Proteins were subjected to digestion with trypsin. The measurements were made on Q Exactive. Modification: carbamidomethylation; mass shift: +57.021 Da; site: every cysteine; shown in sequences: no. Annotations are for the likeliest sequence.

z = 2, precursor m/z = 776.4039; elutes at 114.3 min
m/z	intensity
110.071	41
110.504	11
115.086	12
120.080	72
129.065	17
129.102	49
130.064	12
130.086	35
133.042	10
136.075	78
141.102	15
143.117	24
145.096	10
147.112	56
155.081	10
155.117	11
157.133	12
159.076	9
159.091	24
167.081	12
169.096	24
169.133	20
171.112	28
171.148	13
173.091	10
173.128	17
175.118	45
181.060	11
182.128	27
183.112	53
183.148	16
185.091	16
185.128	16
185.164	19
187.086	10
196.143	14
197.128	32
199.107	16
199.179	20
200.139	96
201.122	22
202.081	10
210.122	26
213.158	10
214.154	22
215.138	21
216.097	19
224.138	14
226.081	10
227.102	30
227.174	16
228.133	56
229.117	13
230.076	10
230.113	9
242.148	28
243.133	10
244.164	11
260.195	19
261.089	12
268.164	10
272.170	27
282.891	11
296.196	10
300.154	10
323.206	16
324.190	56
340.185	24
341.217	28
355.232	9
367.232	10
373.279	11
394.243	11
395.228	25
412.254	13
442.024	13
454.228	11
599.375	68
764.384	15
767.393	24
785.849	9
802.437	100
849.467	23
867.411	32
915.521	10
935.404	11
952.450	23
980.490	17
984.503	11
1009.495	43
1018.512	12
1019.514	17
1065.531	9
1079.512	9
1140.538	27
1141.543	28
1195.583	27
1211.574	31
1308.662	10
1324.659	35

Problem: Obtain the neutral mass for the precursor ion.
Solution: Subtract 1.00728 from the m/z and multiply the result by 2: 1550.793 Da.

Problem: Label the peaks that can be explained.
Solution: 147.112 y1 +K | 260.195 y2 +L | 373.279 y3 +L | 599.375 y5 +PE | 849.467 y7 +SY | 1009.495 y8 +C | 1140.538 y9 +M | 1211.574 y10 +A | 1324.659 y11 +L | 228.133 b2 +QV | 341.217 b3 +L | 412.254 b4 +A | 129.102 y1-H2O | 130.086 y1-NH3 | 210.122 b2-H2O | 323.206 b3-H2O | 324.190 b3-NH3 | 394.243 b4-H2O | 395.228 b4-NH3 | 935.404 b8-H2O | 200.139 a2 | 767.393 precursor-H2O++ | 340.185 PEL internal | 133.042 Imm-C(cam) | 136.075 Imm-Y | 1141.543 y9 13C

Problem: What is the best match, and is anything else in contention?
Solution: QVLAMCSYPELLK
Probability: 90%

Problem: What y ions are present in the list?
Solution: y1, y2, y3, y5, y7, y8, y9, y10 and y11.

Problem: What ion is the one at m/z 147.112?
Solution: m/z: 147.112 | Ion: y1 | Description: the last residue (K), charge 1+

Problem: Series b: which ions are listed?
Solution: b2, b3 and b4.